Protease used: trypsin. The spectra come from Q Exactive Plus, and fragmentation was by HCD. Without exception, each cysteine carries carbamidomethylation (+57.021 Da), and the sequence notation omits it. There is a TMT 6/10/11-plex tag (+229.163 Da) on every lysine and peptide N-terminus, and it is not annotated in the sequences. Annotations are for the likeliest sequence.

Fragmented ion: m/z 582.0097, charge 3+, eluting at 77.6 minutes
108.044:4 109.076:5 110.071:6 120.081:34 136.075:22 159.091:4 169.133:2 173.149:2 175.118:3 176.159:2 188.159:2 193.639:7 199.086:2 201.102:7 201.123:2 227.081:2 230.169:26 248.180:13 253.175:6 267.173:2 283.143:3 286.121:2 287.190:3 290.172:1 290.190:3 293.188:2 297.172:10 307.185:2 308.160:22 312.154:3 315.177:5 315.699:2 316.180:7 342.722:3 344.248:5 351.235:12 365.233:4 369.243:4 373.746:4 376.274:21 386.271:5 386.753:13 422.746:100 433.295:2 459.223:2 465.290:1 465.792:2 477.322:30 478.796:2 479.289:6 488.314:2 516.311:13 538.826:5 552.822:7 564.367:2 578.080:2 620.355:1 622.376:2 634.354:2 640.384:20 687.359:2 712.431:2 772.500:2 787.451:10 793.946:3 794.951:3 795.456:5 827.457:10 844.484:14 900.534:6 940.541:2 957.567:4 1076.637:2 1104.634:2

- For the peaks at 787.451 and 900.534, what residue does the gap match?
  The two peaks differ by 113.083; this matches leucine or isoleucine (L/I), residue mass 113.084.

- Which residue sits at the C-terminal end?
  K, that is, lysine.

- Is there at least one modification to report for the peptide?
  No, none to report.

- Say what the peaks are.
  y1 +K: 376.274
y2 +T: 477.322
y3 +Y: 640.384
y4 +F: 787.451
y5 +I: 900.534
b1 +R: 386.271
b1++: 193.639
b2++ +F: 267.173
b3++ +P: 315.699
b4++ +V: 365.233
b5 +D: 844.484
b5++: 422.746
b6 +I: 957.567
b6++: 479.289
b7 +F: 1104.634
b7++: 552.822
b8++ +Y: 634.354
y3-H2O: 622.376
b2-NH3: 516.311
b3-NH3++: 307.185
b4-NH3: 712.431
b5-NH3: 827.457
b6-NH3: 940.541
a7: 1076.637
int PVD: 312.154
int FPVD: 459.223
imm F: 120.081
imm Y: 136.075
intact tag: 230.169

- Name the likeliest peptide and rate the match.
  RFPVDIFYTK
Confidence in the match: confident, 99%

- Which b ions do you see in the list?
  b1, b2, b3, b4, b5, b6, b7 and b8.

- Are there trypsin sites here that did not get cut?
  1, namely after R1.

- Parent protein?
  Pre-mRNA-splicing factor ATP-dependent RNA helicase DHX16 (Dhx16, Q921Y1), residues 579 to 588.

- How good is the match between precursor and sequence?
  Taking 582.0115 as the calculated m/z, the error equals -3.0 ppm.